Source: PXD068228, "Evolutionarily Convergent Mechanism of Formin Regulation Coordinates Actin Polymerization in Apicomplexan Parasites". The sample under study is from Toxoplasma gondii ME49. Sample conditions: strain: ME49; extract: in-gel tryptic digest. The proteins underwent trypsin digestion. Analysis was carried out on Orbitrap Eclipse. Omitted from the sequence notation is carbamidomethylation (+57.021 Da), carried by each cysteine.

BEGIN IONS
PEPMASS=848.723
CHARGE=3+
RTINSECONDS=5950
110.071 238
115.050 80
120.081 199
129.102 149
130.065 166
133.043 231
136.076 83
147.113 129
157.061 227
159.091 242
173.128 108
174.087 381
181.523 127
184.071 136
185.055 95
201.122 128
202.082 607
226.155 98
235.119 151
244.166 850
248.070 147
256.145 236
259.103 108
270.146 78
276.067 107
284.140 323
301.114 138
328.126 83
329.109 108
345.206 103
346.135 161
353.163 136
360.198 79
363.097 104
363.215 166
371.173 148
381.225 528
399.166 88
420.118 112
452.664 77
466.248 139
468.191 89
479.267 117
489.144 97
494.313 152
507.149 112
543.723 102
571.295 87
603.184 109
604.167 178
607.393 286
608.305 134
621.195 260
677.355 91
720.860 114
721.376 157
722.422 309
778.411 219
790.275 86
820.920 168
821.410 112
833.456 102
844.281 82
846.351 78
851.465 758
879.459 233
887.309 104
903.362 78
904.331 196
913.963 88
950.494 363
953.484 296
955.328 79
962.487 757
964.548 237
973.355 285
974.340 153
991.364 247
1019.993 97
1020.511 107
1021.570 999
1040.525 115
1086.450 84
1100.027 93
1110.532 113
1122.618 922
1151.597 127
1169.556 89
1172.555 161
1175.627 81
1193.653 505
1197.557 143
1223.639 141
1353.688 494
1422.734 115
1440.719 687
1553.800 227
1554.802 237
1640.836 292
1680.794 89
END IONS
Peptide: NSGSCDPWSLSCATGLEDLLHPK - 99%
Modified residues: only the fixed ones | Monoisotopic mass: 2543.1421 Da | Bond coverage: 21 of 22 | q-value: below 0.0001 | Protein: Uncharacterized protein (TGME49_252340, S8FDU5) | Position in protein: 283-305 | Species: Toxoplasma gondii | Precursor neutral mass: 2543.147 Da | Order not fixed by the main ion series: N1-S2
Peak identities: H immonium at 110.071; y1-H2O at 129.102; C(cam) immonium at 133.043; y1 at 147.113; W immonium at 159.091; SL-CO internal at 173.128; a2 at 174.087; b2-H2O at 184.071; b2-NH3 at 185.055; SL internal at 201.122; b2 at 202.082; y2-H2O at 226.155; HP internal at 235.119; y2 at 244.166; SC internal at 248.070; PW-CO internal at 256.145; b3 at 259.103; CD internal at 276.067; PW internal at 284.140; b4-H2O at 328.126; b4-NH3 at 329.109; b4 at 346.135; PWS-H2O internal at 353.163; SCD internal at 363.097; y3-H2O at 363.215; PWS internal at 371.173; y3 at 381.225; DPW internal at 399.166; GSCD internal at 420.118; b5-NH3 at 489.144; y4 at 494.313; b6-H2O at 603.184; b6-NH3 at 604.167; y5 at 607.393; b6 at 621.195; y13²⁺ at 720.860; y6 at 722.422; y15²⁺ at 820.920; y7-H2O at 833.456; y7 at 851.465; b8-NH3 at 887.309; b8 at 904.331; y16²⁺ at 913.963; y17-H2O²⁺ at 953.484; y17²⁺ at 962.487; y8 at 964.548; b9-H2O at 973.355; b9-NH3 at 974.340; b9 at 991.364; y18²⁺ at 1019.993; y9 at 1021.570; y19²⁺ at 1100.027; y10 at 1122.618; y11 at 1193.653; y12 at 1353.688; y13 at 1440.719; y14 at 1553.800; y14 iso1 at 1554.802; y15 at 1640.836